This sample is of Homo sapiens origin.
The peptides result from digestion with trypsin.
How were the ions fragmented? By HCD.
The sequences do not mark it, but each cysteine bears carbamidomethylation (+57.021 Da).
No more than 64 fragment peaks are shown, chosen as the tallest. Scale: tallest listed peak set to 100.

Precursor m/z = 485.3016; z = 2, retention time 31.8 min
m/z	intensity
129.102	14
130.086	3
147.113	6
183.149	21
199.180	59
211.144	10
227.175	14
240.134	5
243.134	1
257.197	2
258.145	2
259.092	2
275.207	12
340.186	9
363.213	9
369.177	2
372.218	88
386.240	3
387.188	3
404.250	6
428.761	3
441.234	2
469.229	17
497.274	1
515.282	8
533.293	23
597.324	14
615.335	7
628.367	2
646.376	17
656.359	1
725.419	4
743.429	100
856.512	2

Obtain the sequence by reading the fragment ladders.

Converting the precursor at m/z 485.3016 (2+) to neutral mass gives 968.589 Da.

Start at 19.018 (water plus a proton) and follow the y series from the C-terminus:
y1 147.113: +128.095 = K
y2 275.207: +128.094 = K
y3 404.250: +129.043 = E
y4 533.293: +129.043 = E
y5 646.376: +113.083 = L/I
y6 743.429: +97.053 = P
y7 856.512: +113.083 = L/I
How far from the last y ion to MH+? 113.08 = L/I

The peptide matched here is LLPIEEKK; its mass is calculated as 968.591 Da. The steps do not tell L from I, so the letters chosen there are not shown by the ladders.

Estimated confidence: very strong, 99%
What each peak is: 129.102 y1-H2O+ | 130.086 y1-NH3+ | 147.113 y1+ | 183.149 internal LP-CO | 199.180 a2+ | 211.144 internal LP | 227.175 b2+ | 243.134 internal IE | 257.197 y2-H2O+ | 258.145 y4-H2O++ | 259.092 internal EE | 275.207 y2+ | 340.186 internal PIE | 363.213 y6-H2O++ | 369.177 internal EEK-H2O | 372.218 y6++ | 386.240 y3-H2O+ | 387.188 internal EEK | 404.250 y3+ | 428.761 y7++ | 469.229 internal PIEE | 515.282 y4-H2O+ | 533.293 y4+ | 597.324 internal PIEEK | 628.367 y5-H2O+ | 646.376 y5+ | 725.419 y6-H2O+ | 743.429 y6+ | 856.512 y7+